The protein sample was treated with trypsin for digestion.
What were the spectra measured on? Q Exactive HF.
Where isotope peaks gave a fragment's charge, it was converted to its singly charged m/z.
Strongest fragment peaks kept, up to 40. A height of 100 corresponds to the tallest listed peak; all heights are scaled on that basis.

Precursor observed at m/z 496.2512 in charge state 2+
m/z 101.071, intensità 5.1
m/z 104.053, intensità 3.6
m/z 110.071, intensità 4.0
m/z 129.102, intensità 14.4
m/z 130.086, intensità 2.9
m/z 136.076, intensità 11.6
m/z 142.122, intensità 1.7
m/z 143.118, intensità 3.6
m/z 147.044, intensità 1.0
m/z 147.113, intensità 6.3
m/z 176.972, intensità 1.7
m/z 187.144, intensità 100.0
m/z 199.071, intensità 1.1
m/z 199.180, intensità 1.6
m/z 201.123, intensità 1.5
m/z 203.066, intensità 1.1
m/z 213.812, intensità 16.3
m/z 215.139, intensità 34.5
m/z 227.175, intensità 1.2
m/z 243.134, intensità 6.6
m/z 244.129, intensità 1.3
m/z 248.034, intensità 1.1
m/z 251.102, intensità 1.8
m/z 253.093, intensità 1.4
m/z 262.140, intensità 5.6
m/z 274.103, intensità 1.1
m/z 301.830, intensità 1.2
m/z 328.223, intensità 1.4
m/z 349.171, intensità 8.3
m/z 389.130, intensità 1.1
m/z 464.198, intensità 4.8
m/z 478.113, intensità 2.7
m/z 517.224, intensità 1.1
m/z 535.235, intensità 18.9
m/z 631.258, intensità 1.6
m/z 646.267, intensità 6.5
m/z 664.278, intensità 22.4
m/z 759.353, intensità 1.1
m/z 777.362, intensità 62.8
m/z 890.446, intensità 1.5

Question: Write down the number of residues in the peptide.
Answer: It has 9 residues.

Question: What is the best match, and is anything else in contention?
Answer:
- TLLEADSDK, probability 0.99

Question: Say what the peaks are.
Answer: 129.102 is y1-H2O | 130.086 is y1-NH3 | 147.113 is y1 | 187.144 is a2 | 199.180 is internal LL-CO | 203.066 is internal DS | 215.139 is b2 | 227.175 is internal LL | 243.134 is internal LE | 244.129 is y2-H2O | 262.140 is y2 | 274.103 is internal ADS | 328.223 is b3 | 349.171 is y3 | 389.130 is internal ADSD | 464.198 is y4 | 517.224 is y5-H2O | 535.235 is y5 | 646.267 is y6-H2O | 664.278 is y6 | 759.353 is y7-H2O | 777.362 is y7 | 890.446 is y8

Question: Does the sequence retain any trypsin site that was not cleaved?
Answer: No, none.

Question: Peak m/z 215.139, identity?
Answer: What appears at m/z 215.139 is b2, namely the first 2 residues (TL), charge 1+.

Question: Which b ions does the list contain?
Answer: b2 and b3.